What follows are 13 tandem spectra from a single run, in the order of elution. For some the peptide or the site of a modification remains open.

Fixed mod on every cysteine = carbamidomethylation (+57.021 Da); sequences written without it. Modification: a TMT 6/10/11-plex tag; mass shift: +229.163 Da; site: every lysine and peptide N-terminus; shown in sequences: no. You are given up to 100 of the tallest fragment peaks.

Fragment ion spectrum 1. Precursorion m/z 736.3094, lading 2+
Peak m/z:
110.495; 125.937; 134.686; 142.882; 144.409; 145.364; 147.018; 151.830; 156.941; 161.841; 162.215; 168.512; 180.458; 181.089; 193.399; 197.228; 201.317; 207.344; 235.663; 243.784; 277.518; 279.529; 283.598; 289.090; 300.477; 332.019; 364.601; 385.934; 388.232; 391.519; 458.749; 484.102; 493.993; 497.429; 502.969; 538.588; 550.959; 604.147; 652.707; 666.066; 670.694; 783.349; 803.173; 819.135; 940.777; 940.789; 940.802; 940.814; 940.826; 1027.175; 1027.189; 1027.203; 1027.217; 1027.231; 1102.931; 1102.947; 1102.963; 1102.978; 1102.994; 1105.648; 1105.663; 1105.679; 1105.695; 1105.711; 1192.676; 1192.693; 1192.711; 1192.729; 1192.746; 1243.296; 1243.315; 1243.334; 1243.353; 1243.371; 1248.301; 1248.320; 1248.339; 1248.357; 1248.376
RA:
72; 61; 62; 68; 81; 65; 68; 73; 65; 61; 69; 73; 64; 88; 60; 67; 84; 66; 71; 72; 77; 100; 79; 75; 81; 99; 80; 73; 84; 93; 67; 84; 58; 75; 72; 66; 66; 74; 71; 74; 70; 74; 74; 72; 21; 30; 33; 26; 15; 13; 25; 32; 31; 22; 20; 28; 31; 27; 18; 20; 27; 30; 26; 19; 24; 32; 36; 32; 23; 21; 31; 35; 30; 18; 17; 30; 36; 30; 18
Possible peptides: no reliable match

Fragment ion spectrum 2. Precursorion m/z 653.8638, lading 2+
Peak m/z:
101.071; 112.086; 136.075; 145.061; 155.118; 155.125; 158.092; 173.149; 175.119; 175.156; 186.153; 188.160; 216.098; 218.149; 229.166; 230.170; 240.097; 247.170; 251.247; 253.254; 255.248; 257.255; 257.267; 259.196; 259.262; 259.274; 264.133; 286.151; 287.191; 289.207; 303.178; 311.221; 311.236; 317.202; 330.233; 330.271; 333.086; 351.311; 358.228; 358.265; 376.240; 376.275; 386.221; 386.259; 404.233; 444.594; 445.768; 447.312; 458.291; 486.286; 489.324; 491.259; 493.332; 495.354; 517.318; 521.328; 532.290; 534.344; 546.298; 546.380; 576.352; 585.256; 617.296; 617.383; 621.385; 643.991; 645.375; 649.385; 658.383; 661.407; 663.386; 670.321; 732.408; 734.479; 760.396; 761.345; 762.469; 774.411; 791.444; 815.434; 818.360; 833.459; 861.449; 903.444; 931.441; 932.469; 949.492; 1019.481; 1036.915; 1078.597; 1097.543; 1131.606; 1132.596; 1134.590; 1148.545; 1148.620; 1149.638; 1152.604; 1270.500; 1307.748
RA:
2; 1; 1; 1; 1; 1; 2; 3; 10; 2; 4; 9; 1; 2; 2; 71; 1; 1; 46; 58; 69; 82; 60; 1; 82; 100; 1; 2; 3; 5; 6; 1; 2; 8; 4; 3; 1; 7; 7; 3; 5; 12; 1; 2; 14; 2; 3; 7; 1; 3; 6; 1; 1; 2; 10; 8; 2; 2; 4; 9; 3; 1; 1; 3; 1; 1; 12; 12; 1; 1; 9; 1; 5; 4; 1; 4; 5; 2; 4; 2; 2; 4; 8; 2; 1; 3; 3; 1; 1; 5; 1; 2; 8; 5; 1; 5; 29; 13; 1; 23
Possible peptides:
- QQCDGLK | fair, 80%
Assignments:
101.07 Q immonium
230.17 whole tag
330.23 a1
358.23 b1
358.27 y1-H2O
376.28 y1
458.29 a2
486.29 b2
546.38 y3
661.41 y4
761.35 b4
818.36 b5
931.44 b6
932.47 y6-NH3
949.49 y6
Likely also present: SSQLDGSNIR, charge 2, m/z 653.35; its peaks: y1 175.12, b2 404.23, b3 532.29, y5 546.30, b4 645.38, y7 774.41

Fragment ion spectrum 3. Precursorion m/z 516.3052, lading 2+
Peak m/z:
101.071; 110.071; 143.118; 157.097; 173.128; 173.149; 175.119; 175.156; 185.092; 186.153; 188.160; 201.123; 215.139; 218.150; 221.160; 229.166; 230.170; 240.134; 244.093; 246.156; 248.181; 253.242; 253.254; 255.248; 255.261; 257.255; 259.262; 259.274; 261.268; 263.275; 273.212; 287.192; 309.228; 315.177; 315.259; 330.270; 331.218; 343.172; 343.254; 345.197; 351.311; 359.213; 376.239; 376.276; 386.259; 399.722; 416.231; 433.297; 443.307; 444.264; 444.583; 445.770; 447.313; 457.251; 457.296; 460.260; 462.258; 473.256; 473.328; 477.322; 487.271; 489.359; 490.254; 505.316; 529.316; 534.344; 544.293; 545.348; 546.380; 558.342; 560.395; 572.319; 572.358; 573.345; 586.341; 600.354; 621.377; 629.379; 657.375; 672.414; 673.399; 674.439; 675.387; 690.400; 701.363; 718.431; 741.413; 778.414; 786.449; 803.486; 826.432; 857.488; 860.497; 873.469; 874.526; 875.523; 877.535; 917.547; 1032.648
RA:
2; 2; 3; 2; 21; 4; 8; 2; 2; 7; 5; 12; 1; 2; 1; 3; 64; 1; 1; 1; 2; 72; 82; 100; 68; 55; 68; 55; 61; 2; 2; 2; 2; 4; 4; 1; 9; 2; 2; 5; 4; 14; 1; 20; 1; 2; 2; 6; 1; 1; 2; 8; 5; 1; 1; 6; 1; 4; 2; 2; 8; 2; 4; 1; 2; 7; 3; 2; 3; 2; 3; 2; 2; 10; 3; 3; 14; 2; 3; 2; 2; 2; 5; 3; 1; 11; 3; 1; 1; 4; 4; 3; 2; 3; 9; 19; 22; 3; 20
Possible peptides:
- ETLVNAR | fair, 70%
Assignments:
175.12 y1
230.17 whole tag
246.16 y2
331.22 a1
343.17 y3-NH3
359.21 b1
460.26 b2
545.35 a3
573.35 b3
672.41 b4
673.40 y6
786.45 b5
857.49 b6

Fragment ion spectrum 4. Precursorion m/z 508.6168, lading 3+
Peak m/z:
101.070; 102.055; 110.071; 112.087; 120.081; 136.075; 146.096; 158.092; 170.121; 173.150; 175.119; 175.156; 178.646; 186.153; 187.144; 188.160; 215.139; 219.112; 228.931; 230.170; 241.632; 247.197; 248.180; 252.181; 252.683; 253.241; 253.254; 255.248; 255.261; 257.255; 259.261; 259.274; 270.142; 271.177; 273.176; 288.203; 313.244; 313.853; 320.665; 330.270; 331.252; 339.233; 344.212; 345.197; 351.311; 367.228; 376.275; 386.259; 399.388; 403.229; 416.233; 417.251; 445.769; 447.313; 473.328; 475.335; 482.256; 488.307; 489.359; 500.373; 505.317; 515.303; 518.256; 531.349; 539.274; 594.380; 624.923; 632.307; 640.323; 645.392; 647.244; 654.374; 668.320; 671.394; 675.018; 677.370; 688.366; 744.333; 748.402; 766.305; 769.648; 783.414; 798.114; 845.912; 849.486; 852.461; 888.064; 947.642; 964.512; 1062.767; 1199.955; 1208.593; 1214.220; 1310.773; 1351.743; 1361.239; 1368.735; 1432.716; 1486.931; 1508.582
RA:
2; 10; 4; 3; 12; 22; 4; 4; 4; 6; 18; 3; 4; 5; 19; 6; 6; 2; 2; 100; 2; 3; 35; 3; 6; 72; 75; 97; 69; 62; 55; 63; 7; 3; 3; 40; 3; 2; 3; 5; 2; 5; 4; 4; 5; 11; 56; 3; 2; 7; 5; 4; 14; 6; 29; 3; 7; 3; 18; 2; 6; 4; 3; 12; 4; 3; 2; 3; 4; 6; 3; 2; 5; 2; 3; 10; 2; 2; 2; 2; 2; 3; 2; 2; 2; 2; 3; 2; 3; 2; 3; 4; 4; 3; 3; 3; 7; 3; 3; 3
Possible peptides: no confident match

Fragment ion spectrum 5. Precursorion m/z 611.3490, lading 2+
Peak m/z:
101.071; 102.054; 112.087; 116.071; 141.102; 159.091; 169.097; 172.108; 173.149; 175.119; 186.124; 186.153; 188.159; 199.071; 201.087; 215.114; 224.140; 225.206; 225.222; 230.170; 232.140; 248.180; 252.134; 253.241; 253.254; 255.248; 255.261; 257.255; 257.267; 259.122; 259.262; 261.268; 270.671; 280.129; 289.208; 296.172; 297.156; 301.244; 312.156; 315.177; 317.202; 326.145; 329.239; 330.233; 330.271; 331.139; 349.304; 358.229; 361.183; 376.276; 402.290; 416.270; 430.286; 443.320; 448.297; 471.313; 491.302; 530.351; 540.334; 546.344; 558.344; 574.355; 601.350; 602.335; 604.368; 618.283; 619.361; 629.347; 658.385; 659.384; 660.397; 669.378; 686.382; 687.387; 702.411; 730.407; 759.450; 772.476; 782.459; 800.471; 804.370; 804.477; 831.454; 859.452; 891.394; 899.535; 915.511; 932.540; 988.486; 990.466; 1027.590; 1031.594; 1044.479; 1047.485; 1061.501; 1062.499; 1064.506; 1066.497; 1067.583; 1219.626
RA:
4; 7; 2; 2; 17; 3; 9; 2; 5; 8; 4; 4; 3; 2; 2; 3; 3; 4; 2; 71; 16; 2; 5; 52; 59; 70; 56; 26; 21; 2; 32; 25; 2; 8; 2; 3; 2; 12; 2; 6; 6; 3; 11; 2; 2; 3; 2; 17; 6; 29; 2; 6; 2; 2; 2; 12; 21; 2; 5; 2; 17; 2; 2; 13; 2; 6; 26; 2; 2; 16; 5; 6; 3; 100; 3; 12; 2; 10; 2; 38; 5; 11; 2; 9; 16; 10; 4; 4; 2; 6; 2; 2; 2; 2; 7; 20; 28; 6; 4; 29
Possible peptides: none found

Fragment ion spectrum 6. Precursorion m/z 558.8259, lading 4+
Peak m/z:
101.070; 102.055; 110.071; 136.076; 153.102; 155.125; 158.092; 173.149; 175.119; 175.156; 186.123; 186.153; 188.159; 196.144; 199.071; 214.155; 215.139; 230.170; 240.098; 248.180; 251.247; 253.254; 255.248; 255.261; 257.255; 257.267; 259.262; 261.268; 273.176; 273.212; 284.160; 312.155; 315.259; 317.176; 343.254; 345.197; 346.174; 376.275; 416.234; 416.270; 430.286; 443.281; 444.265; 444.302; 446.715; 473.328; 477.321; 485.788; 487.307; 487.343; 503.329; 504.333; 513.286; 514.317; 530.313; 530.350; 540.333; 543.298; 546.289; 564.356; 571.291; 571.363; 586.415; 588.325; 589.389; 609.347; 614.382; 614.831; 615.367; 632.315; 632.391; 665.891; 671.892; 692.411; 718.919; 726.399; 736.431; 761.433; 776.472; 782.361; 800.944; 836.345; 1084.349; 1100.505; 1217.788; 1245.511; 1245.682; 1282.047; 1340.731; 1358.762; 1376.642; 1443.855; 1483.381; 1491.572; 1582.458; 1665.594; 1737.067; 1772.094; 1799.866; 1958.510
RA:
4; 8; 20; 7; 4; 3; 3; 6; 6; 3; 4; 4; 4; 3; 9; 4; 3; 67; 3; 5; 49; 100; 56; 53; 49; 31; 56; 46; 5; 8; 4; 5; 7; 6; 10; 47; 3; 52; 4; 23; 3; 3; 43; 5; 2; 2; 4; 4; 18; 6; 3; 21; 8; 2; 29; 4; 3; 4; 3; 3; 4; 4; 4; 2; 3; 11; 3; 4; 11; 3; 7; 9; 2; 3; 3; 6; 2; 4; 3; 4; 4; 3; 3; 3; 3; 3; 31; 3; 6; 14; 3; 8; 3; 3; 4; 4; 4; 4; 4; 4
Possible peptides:
- DKREEELLEQQK | good, 95%
Modified residues: only the fixed ones | Formula: C88[13C]12H169N22[15N]3O31 | Calculated monoisotopic mass: 2231.2730 Da | Mass error: +0.7 ppm | Taxon: Mytilus galloprovincialis | Order taken from the database: K2-E6
Assignments:
101.07 Q immonium
102.06 E immonium
230.17 whole tag
345.20 b1
376.28 y1
485.79 b4-NH3^2
487.31 y2-NH3
504.33 y2
614.38 y3-H2O
614.83 b6-NH3^2
615.37 y3-NH3
632.39 y3
736.43 b8^2
761.43 y4
800.94 b9^2
1245.68 b6
1358.76 b7

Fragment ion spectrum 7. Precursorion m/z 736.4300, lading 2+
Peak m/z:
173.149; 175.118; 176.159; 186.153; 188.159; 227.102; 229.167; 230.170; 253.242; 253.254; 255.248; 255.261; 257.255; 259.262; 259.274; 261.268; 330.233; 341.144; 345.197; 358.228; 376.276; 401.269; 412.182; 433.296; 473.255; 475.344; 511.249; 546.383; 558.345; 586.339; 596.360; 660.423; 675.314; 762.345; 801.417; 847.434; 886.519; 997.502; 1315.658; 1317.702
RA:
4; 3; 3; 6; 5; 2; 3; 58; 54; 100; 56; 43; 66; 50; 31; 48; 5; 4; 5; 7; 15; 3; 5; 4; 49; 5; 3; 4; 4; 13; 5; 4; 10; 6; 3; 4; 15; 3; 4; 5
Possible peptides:
- QDLPENAVK | good, 95%
Modified residues: only the fixed ones | Formula: C59[13C]8H112N14[15N]2O20 | Calculated monoisotopic mass: 1470.8448 Da | Mass error: +0.4 ppm | Taxon: Mytilus galloprovincialis | Order taken from the database: P4-E5
Assignments:
230.17 whole tag
330.23 a1
358.23 b1
376.28 y1
473.26 b2
475.34 y2
546.38 y3
558.35 a3
586.34 b3
660.42 y4
886.52 y6

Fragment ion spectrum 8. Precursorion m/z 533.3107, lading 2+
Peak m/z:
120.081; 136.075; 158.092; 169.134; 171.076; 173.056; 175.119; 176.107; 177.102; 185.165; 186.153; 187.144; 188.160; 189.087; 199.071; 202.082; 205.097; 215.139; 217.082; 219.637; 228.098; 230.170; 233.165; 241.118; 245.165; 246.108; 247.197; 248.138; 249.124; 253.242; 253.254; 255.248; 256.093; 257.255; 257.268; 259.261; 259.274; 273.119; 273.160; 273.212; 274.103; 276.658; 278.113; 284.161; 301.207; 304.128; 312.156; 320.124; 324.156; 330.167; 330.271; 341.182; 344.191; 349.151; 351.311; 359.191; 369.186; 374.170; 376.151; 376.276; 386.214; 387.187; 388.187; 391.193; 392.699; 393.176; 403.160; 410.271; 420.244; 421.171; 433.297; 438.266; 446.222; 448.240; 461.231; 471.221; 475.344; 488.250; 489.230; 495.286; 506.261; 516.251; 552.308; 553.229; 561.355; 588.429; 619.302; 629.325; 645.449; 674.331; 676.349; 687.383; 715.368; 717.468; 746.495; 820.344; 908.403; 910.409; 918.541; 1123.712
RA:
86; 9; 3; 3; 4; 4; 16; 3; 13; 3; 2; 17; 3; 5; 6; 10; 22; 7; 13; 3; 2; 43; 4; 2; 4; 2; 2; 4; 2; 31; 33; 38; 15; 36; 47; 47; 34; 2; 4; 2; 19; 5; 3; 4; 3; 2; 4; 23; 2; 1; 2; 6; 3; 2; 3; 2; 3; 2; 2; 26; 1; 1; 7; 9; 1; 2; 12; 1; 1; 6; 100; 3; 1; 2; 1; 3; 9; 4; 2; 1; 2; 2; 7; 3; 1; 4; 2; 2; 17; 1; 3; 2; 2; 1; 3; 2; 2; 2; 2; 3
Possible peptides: no reliable match

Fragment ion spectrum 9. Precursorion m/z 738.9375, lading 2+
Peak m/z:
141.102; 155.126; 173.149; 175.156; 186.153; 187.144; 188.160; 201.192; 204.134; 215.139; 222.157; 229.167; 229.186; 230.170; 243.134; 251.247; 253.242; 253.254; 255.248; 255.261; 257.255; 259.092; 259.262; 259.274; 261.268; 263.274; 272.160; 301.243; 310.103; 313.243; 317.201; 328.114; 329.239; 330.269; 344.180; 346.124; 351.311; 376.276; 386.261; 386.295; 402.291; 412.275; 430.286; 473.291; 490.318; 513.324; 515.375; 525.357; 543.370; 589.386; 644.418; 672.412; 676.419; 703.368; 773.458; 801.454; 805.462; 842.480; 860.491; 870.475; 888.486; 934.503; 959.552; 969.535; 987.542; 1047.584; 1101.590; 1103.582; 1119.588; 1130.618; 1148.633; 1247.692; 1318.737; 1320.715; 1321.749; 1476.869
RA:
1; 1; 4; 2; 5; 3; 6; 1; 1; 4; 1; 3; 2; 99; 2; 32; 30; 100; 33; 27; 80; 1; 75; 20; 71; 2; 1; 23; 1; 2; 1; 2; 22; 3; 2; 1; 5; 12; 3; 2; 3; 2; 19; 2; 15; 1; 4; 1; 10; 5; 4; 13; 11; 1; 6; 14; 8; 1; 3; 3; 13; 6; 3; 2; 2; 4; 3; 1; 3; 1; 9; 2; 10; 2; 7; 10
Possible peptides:
- SLIQCGVNK | tentative, 60%
Assignments:
230.17 whole tag
317.20 b1
376.28 y1
402.29 a2
412.28 b2-H2O
430.29 b2
473.29 y2-NH3
490.32 y2
515.38 a3
525.36 b3-H2O
543.37 b3
589.39 y3
860.49 a6
870.48 b6-H2O
888.49 b6
934.50 y6
959.55 a7
969.54 b7-H2O
987.54 b7
1047.58 y7
1101.59 b8

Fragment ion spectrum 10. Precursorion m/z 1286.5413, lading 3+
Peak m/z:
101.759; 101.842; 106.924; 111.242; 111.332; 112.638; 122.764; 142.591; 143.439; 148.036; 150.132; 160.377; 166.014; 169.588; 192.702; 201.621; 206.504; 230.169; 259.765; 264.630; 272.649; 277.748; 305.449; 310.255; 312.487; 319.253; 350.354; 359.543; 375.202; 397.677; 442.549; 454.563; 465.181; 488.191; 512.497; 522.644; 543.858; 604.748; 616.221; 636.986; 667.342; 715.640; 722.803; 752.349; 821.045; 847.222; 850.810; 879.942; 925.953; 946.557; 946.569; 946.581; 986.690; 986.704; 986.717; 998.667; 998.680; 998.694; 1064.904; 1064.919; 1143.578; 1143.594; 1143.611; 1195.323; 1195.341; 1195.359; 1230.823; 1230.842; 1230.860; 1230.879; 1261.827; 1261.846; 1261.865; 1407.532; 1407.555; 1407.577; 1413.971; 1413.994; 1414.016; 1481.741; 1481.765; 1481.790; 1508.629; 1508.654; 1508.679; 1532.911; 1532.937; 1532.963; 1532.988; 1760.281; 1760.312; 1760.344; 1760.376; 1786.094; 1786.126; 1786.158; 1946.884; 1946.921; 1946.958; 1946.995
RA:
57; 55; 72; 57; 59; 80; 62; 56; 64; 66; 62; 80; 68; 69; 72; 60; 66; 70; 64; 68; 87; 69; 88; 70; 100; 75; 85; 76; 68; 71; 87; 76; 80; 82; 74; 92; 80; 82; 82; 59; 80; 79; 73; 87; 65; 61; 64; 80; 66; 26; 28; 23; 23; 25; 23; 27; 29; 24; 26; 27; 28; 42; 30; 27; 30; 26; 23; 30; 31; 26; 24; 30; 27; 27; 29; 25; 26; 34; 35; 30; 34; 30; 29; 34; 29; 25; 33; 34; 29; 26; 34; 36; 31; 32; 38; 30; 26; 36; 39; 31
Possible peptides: unassigned

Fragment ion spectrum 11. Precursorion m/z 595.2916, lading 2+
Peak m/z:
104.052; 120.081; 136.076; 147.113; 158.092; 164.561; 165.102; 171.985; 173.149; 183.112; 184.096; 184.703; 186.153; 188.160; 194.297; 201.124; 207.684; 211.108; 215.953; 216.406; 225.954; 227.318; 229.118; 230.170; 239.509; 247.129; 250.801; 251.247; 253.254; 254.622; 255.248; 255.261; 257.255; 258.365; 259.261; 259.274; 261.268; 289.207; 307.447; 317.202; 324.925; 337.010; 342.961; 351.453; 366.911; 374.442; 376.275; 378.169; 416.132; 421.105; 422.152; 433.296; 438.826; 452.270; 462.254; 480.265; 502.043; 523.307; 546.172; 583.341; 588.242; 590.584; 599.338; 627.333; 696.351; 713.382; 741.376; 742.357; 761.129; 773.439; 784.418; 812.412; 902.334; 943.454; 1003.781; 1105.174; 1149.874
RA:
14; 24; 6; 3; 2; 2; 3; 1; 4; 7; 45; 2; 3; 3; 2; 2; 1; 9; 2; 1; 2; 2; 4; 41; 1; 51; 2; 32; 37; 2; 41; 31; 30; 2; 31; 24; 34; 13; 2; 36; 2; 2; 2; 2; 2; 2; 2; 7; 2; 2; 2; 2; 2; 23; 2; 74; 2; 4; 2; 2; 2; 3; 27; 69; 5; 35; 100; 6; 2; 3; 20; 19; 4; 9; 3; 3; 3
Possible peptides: no reliable match

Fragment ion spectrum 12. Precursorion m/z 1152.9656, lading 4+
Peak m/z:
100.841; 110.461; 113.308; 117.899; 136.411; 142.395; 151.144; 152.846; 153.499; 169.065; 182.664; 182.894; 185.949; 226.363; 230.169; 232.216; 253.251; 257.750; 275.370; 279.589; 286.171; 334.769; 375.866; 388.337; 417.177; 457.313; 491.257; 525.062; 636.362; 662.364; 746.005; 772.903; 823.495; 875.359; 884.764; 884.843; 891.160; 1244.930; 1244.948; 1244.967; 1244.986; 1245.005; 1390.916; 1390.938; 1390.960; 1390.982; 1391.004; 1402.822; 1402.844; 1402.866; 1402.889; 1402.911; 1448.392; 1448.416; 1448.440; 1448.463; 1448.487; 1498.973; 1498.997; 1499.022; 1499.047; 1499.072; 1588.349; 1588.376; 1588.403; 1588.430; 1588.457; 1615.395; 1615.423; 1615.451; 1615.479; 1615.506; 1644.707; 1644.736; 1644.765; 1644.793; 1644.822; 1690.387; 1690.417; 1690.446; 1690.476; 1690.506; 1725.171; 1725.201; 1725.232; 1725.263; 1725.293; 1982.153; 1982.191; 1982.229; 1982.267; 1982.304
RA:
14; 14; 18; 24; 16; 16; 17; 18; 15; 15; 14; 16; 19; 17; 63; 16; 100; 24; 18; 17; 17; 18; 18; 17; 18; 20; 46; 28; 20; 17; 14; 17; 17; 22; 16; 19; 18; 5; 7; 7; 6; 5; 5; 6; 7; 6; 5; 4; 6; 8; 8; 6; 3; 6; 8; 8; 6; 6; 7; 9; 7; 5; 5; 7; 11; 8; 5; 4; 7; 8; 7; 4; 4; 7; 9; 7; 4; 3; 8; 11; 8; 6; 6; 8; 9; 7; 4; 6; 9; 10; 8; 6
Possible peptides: none found

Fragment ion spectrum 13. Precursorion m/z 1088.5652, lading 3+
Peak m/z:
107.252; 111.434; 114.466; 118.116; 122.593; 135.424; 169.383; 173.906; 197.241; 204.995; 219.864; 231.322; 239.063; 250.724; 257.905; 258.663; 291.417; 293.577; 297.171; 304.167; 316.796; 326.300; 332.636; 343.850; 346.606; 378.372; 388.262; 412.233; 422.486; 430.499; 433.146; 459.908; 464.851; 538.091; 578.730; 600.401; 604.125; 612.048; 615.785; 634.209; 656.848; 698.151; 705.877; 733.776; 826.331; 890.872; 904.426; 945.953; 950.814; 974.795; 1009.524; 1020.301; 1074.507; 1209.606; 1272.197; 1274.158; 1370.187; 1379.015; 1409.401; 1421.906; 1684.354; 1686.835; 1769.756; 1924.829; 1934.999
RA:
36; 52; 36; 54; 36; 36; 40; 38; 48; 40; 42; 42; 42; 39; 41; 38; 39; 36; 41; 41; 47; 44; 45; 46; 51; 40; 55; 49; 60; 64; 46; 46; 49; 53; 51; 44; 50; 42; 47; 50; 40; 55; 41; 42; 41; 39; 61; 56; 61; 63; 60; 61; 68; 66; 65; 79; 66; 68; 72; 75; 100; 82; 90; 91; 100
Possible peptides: no confident match

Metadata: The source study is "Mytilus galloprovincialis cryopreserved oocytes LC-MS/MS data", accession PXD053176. Species of origin: Mytilus galloprovincialis. Sample conditions: material: oocytes; multiplexed conditions: seawater control, DMSO 1.5 M, ethylene glycol 1.5 M, each cryoprotectant with flash freezing or monitored slow freezing; fraction: 3. Enzymatic digestion was performed using trypsin. Measured on LTQ Orbitrap Elite.